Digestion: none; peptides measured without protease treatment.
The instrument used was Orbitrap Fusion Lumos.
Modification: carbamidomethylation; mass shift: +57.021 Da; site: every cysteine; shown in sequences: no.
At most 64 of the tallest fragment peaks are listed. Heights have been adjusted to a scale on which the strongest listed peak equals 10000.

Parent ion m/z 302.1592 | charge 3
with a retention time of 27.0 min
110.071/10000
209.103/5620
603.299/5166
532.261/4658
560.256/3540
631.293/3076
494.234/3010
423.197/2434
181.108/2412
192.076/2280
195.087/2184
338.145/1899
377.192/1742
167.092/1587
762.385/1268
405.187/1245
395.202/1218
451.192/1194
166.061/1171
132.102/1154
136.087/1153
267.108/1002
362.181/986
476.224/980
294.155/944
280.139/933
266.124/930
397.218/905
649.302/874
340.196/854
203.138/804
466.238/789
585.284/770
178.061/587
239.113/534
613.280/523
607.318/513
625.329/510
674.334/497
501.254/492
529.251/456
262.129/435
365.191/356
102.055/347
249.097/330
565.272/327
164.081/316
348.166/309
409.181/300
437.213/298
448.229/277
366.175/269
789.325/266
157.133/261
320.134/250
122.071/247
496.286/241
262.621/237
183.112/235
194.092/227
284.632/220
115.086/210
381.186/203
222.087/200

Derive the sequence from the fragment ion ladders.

A neutral mass of 903.456 Da follows from the precursor at m/z 302.1592 with charge 3+.

y-ion ladder, read starting at the C-terminus, from H2O plus a proton (19.018):
y1 132.102: +113.084 = L/I
y2 203.138: +71.036 = A
y3 340.196: +137.058 = H
y4 397.218: +57.022 = G
y5 496.286: +99.068 = V
y6 625.329: +129.043 = E
y7 762.385: +137.056 = H
Last y -> MH+ (whole peptide): 142.08 = tentatively A + A

With a proton (1.007) as the starting point, the b ladder from the N-terminus reads:
b ion 280.139: +279.132 = a gap, not read here
b ion 409.181: +129.042 = E
b ion 565.272: +156.091 = a gap, perhaps R, or G + V
Final b -> MH+ less water: 321.18 = a gap, not read here

So far the sequence reads <142.08>HEVGHAL, with masses in place of the unread parts. Any L could be I.

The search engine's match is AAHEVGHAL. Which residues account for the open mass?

AA accounts for the 142.08 gap (calc. 142.074).
Total: 903.456 Da calculated, 903.456 Da from the precursor.

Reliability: 99%
Peak annotations: 102.06 -> E immonium, 110.07 -> H immonium, 115.09 -> a(2), 132.10 -> y(1), 203.14 -> y(2), 262.13 -> b(3)-H2O, 266.12 -> int. GHA, 280.14 -> b(3), 294.16 -> int. VGH, 320.13 -> int. AHE-H2O, 338.15 -> int. AHE, 340.20 -> y(3), 348.17 -> int. HEV-H2O, 365.19 -> int. VGHA, 366.18 -> int. HEV, 381.19 -> a(4), 397.22 -> y(4), 409.18 -> b(4), 423.20 -> int. HEVG, 437.21 -> int. AHEV, 496.29 -> y(5), 565.27 -> b(6), 607.32 -> y(6)-H2O, 625.33 -> y(6), 762.39 -> y(7)